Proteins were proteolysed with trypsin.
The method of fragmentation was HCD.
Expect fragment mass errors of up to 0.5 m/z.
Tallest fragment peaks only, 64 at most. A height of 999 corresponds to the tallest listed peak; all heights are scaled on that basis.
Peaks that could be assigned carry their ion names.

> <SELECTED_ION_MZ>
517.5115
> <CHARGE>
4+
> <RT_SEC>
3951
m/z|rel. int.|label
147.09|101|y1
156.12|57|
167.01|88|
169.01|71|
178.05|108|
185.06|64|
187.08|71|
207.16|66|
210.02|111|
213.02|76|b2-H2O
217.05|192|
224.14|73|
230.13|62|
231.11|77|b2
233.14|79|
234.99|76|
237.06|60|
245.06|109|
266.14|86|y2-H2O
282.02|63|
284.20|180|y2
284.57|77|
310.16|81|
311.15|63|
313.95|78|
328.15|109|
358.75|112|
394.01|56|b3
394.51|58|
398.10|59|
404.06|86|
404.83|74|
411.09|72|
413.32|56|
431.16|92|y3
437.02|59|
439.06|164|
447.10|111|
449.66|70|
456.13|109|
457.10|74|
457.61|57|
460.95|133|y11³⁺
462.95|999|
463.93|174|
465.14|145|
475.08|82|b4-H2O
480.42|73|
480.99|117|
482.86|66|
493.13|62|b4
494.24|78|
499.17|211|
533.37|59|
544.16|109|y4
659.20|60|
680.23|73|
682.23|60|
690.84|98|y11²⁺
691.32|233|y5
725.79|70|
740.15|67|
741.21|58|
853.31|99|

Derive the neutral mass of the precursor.
Computed: 2066.017 Da. Method: (m/z − 1.00728) × 4.

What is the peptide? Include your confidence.
ETYVPPPFSDDKFIFHK, 99%

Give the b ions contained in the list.
b2, b3 and b4.

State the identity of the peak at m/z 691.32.
You are looking at y5 at m/z 691.32, which corresponds to the last 5 residues (FIFHK), charge 1+.